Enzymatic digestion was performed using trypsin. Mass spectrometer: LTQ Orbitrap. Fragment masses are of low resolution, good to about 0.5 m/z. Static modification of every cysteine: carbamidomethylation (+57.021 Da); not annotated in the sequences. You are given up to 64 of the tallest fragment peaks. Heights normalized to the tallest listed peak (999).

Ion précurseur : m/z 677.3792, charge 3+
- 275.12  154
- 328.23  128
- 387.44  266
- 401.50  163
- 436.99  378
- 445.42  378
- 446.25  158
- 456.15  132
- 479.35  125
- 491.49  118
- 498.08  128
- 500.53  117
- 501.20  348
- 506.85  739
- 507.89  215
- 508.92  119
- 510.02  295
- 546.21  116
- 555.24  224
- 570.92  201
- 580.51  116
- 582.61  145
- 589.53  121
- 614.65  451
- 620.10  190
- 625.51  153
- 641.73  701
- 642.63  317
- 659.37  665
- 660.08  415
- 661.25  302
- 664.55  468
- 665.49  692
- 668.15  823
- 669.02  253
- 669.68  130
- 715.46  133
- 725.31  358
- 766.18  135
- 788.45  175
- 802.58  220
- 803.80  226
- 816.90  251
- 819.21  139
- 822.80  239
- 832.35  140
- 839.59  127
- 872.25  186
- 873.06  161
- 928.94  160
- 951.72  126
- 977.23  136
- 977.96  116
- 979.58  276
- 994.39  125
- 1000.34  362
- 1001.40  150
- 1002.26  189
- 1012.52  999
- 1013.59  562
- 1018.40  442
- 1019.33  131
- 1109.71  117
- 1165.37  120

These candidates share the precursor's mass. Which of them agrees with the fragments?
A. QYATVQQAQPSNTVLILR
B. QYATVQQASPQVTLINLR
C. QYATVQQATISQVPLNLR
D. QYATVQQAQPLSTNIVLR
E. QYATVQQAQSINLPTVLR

Candidate D, QYATVQQAQPLSTNIVLR. The b and y ions that match come to 7 for A, 4 for B, 4 for C, 12 for D and 7 for E.

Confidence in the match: 99%
Peaks accounted for:
m/z 275.12: b2-NH3
m/z 387.44: y3
m/z 500.53: y4
m/z 506.85: y9++
m/z 510.02: b9++
m/z 546.21: b5-NH3
m/z 570.92: y10++
m/z 614.65: y5 or b11++
m/z 715.46: y6
m/z 766.18: b14++
m/z 802.58: y7
m/z 822.80: b15++
m/z 872.25: b16++
m/z 951.72: y17++
m/z 1012.52: y9
m/z 1013.59: y9 13C
m/z 1018.40: b9
m/z 1019.33: b9 13C